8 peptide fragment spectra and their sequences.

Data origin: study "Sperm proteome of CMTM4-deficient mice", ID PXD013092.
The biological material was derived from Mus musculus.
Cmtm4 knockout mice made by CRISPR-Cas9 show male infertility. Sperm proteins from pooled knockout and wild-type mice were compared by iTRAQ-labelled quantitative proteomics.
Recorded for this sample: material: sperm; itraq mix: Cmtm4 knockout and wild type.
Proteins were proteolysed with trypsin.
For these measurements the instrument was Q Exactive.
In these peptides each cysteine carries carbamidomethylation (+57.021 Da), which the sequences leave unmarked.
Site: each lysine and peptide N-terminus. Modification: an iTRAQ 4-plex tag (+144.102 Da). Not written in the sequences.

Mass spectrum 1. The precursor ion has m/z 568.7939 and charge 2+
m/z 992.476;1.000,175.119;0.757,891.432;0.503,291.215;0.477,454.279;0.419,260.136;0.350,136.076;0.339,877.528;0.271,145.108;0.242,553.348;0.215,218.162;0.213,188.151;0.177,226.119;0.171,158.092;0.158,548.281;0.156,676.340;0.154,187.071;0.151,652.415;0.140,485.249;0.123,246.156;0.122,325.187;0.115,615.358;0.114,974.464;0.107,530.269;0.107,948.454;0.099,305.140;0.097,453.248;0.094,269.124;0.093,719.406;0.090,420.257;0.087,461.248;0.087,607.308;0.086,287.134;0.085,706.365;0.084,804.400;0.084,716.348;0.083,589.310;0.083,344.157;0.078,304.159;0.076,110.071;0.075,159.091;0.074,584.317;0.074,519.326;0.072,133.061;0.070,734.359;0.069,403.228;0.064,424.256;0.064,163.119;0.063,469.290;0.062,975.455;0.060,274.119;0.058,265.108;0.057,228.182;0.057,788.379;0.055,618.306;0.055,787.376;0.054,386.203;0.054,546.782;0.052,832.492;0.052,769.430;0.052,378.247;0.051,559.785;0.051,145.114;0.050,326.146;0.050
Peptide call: TSQSWVER
Confidence in the match: 99%
Calculated monoisotopic mass: 1135.5744 Da
Intensity explained: 36%
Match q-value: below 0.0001
Stretches of unproven order: none
Fragment assignments: 175.119 (y1); 304.159 (y2); 403.228 (y3); 589.310 (y4); 676.340 (y5); 804.400 (y6); 891.432 (y7); 246.156 (b1); 461.248 (b3); 548.281 (b4); 734.359 (b5); 158.092 (y1-NH3); 287.134 (y2-NH3); 386.203 (y3-NH3); 787.376 (y6-NH3); 530.269 (b4-H2O); 716.348 (b5-H2O); 218.162 (a1); 706.365 (a5); 559.785 (parent-H2O(2+)); 159.091 (imm(W)); 145.108 (cleaved tag); 788.379 (y6-NH3 isotope)

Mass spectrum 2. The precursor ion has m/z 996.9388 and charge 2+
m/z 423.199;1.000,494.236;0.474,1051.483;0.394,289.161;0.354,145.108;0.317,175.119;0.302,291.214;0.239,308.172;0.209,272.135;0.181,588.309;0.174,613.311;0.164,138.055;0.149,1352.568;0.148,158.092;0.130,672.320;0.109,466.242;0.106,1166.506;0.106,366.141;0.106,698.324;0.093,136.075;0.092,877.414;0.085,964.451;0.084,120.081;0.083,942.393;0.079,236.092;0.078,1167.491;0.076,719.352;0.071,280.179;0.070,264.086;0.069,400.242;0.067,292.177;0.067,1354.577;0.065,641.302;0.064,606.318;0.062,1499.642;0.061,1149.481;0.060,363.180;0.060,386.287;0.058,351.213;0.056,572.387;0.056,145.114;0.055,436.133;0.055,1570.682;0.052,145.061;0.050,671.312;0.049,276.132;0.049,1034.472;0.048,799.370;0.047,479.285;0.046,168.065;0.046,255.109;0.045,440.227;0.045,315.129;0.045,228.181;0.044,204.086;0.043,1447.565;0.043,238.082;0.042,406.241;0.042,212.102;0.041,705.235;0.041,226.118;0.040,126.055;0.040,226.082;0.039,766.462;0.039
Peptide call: YDAFGEDSSSAMGIENR
Confidence in the match: 99%
Calculated monoisotopic mass: 1991.8653 Da
Intensity explained: 68%
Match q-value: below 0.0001
Stretches of unproven order: S10-A11, G13-E15
Fragment assignments: 175.119 (y1); 289.161 (y2); 588.309 (y5); 719.352 (y6); 877.414 (y8); 964.451 (y9); 1051.483 (y10); 1166.506 (y11); 1352.568 (y13); 1499.642 (y14); 1570.682 (y15); 308.172 (b1); 423.199 (b2); 494.236 (b3); 641.302 (b4); 698.324 (b5); 942.393 (b7); 158.092 (y1-NH3); 272.135 (y2-NH3); 1149.481 (y11-NH3); 280.179 (a1); 466.242 (a3); 613.311 (a4); 276.132 (int. AFG); 120.081 (imm(F)); 136.075 (imm(Y)); 145.108 (cleaved tag)

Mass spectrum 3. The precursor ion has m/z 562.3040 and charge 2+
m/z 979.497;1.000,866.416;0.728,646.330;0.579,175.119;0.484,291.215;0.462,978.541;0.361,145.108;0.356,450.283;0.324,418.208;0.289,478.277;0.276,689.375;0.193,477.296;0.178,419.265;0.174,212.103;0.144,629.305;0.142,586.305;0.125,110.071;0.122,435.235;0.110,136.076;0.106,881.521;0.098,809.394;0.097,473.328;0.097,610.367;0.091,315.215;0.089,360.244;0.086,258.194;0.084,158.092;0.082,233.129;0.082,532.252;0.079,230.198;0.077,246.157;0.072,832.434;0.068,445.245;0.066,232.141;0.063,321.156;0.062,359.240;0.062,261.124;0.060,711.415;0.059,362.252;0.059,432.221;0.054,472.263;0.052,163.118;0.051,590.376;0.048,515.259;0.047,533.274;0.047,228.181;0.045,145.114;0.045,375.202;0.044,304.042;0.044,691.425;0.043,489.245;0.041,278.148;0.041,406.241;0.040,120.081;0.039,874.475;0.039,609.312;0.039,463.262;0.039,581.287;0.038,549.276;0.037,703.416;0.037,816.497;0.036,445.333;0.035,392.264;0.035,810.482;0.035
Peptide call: LGYPNPYR
Confidence in the match: 99%
Calculated monoisotopic mass: 1122.5944 Da
Intensity explained: 51%
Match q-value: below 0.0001
Stretches of unproven order: P6-Y7
Fragment assignments: 175.119 (y1); 435.235 (y3); 549.276 (y4); 646.330 (y5); 809.394 (y6); 866.416 (y7); 258.194 (b1); 315.215 (b2); 478.277 (b3); 689.375 (b5); 158.092 (y1-NH3); 321.156 (y2-NH3); 418.208 (y3-NH3); 532.252 (y4-NH3); 629.305 (y5-NH3); 230.198 (a1); 450.283 (a3); 212.103 (int. PN); 233.129 (int. YP-CO); 261.124 (int. YP); 136.076 (imm(Y)); 145.108 (cleaved tag)

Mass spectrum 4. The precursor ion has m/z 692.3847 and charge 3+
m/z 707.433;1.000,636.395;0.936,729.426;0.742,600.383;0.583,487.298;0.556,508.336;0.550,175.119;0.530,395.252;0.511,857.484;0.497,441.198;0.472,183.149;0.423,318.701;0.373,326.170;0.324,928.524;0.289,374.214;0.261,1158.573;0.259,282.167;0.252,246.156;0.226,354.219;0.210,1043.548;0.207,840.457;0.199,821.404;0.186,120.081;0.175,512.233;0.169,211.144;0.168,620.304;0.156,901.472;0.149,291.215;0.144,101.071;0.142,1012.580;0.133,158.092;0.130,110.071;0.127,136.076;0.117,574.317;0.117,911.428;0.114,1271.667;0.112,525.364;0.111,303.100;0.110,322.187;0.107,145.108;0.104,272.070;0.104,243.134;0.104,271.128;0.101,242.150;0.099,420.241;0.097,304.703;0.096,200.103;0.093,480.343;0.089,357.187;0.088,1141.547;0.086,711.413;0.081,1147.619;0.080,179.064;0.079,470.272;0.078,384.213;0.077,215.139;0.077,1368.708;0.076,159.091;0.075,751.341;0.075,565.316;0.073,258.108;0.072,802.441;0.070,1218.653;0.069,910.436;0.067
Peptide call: HLLQAPLDDAQEILQAR
Confidence in the match: 99%
Calculated monoisotopic mass: 2074.1293 Da
Intensity explained: 83%
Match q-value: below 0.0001
Stretches of unproven order: none
Fragment assignments: 175.119 (y1); 246.156 (y2); 374.214 (y3); 487.298 (y4); 600.383 (y5); 729.426 (y6); 857.484 (y7); 928.524 (y8); 1043.548 (y9); 1158.573 (y10); 1271.667 (y11); 1368.708 (y12); 282.167 (b1); 395.252 (b2); 508.336 (b3); 636.395 (b4); 318.701 (b4(2+)); 707.433 (b5); 354.219 (b5(2+)); 1147.619 (b9); 574.317 (b9(2+)); 1218.653 (b10); 158.092 (y1-NH3); 357.187 (y3-NH3); 470.272 (y4-NH3); 711.413 (y6-H2O); 840.457 (y7-NH3); 420.241 (y7-H2O(2+)); 1141.547 (y10-NH3); 480.343 (a3); 183.149 (int. PL-CO); 200.103 (int. QA); 211.144 (int. PL); 215.139 (int. EI-CO); 242.150 (int. LQ); 243.134 (int. EI); 258.108 (int. QE); 326.170 (int. PLD); 441.198 (int. PLDD); 512.233 (int. PLDDA); 101.071 (imm(Q)); 110.071 (imm(H)); 145.108 (cleaved tag)

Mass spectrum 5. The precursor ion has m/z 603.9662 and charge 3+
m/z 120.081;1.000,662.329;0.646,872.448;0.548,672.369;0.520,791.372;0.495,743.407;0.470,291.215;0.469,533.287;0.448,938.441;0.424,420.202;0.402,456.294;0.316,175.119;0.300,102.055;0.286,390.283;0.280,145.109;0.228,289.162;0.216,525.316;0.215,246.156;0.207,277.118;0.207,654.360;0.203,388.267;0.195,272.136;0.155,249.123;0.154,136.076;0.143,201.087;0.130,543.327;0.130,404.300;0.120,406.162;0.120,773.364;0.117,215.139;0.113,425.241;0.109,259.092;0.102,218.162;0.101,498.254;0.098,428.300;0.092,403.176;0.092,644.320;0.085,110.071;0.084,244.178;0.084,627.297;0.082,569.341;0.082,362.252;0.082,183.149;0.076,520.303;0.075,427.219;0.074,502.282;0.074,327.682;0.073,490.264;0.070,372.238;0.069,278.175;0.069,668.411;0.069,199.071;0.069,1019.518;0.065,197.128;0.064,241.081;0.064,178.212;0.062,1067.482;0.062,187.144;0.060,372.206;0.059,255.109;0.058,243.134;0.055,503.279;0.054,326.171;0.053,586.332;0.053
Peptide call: TPLSEAEFEEIMNR
Confidence in the match: 99%
Calculated monoisotopic mass: 1808.8736 Da
Intensity explained: 77%
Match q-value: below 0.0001
Stretches of unproven order: P2-L3
Fragment assignments: 175.119 (y1); 289.162 (y2); 420.202 (y3); 533.287 (y4); 662.329 (y5); 791.372 (y6); 938.441 (y7); 1067.482 (y8); 246.156 (b1); 456.294 (b3); 543.327 (b4); 672.369 (b5); 743.407 (b6); 872.448 (b7); 1019.518 (b8); 272.136 (y2-NH3); 403.176 (y3-NH3); 644.320 (y5-H2O); 773.364 (y6-H2O); 525.316 (b4-H2O); 654.360 (b5-H2O); 218.162 (a1); 428.300 (a3); 201.087 (int. EA); 215.139 (int. EI-CO); 241.081 (int. EE-H2O); 243.134 (int. EI); 249.123 (int. EF-CO); 259.092 (int. EE); 277.118 (int. EF); 406.162 (int. EFE); 427.219 (int. PLSE); 498.254 (int. PLSEA); 627.297 (int. PLSEAE); 102.055 (imm(E)); 120.081 (imm(F)); 145.109 (cleaved tag)

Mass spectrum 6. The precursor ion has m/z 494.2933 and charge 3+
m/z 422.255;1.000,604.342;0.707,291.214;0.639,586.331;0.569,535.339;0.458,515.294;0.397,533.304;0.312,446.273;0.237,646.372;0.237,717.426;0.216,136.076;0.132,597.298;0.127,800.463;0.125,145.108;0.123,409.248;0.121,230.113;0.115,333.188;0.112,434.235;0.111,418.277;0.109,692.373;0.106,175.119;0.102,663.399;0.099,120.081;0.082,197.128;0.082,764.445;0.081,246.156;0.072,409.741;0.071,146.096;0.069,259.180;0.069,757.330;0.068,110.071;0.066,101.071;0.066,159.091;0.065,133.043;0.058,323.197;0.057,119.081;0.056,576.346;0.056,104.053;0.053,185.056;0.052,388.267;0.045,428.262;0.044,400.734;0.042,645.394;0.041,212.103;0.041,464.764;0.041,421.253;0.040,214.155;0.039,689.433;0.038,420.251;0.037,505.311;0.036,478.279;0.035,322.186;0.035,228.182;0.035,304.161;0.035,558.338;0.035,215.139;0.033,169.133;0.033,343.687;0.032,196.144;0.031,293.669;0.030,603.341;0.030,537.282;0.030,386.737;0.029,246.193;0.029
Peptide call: TSLSALTQLMK
Confidence in the match: 99%
Calculated monoisotopic mass: 1479.8574 Da
Intensity explained: 74%
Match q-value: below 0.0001
Stretches of unproven order: none
Fragment assignments: 291.214 (y1); 422.255 (y2); 535.339 (y3); 663.399 (y4); 764.445 (y5); 246.156 (b1); 333.188 (b2); 446.273 (b3); 533.304 (b4); 604.342 (b5); 717.426 (b6); 646.372 (y4-NH3); 428.262 (b3-H2O); 515.294 (b4-H2O); 586.331 (b5-H2O); 800.463 (b7-H2O); 418.277 (a3); 505.311 (a4); 576.346 (a5); 689.433 (a6); 197.128 (int. LT-H2O); 212.103 (int. TQ-H2O); 215.139 (int. LT); 230.113 (int. TQ); 101.071 (imm(Q)); 104.053 (imm(M)); 145.108 (cleaved tag)

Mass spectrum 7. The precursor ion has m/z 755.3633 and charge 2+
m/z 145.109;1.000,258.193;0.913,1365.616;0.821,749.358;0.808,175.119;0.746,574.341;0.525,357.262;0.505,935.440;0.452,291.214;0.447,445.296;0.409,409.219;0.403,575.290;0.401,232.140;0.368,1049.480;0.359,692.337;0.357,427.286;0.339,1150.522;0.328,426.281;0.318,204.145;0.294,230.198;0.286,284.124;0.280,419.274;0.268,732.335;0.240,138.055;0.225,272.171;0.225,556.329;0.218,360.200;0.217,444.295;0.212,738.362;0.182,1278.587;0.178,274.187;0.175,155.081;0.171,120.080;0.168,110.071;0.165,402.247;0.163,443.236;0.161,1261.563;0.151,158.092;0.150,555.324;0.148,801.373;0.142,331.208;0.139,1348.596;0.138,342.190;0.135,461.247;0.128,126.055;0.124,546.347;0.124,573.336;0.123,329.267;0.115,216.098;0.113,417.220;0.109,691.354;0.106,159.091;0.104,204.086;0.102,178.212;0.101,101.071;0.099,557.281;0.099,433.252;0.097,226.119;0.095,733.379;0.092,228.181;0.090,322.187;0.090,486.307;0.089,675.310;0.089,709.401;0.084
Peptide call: SQTNWGPGESFR
Confidence in the match: 99%
Calculated monoisotopic mass: 1508.7130 Da
Intensity explained: 50%
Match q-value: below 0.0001
Stretches of unproven order: P7-E9
Fragment assignments: 175.119 (y1); 322.187 (y2); 409.219 (y3); 692.337 (y6); 749.358 (y7); 935.440 (y8); 1049.480 (y9); 1150.522 (y10); 1278.587 (y11); 232.140 (b1); 360.200 (b2); 461.247 (b3); 575.290 (b4); 158.092 (y1-NH3); 675.310 (y6-NH3); 732.335 (y7-NH3); 1261.563 (y11-NH3); 342.190 (b2-H2O); 443.236 (b3-H2O); 557.281 (b4-H2O); 204.145 (a1); 433.252 (a3); 155.081 (int. GP); 216.098 (int. TN); 284.124 (int. PGE); 101.071 (imm(Q)); 120.080 (imm(F)); 159.091 (imm(W)); 145.109 (cleaved tag)

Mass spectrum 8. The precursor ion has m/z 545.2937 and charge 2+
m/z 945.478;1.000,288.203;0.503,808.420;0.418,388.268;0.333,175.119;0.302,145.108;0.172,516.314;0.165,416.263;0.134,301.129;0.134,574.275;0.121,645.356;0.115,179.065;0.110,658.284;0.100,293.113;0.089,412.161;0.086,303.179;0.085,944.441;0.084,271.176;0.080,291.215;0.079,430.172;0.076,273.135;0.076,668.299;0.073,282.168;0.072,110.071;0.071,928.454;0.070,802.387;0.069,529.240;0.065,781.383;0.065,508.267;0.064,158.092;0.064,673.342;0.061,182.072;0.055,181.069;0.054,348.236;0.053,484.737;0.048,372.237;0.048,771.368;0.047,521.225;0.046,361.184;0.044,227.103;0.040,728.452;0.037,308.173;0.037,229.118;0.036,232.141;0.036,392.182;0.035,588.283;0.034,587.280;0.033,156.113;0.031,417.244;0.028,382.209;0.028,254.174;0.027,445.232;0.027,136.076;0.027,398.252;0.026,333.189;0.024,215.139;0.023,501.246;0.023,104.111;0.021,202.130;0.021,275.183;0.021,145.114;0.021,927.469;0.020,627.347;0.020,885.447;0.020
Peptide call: HYEVEIR
Confidence in the match: 99%
Calculated monoisotopic mass: 1088.5736 Da
Intensity explained: 40%
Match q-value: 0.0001
Stretches of unproven order: none
Fragment assignments: 175.119 (y1); 288.203 (y2); 417.244 (y3); 516.314 (y4); 645.356 (y5); 808.420 (y6); 282.168 (b1); 445.232 (b2); 574.275 (b3); 673.342 (b4); 802.387 (b5); 158.092 (y1-NH3); 271.176 (y2-NH3); 627.347 (y5-H2O); 254.174 (a1); 392.182 (int. YEV); 521.225 (int. YEVE); 110.071 (imm(H)); 136.076 (imm(Y)); 145.108 (cleaved tag)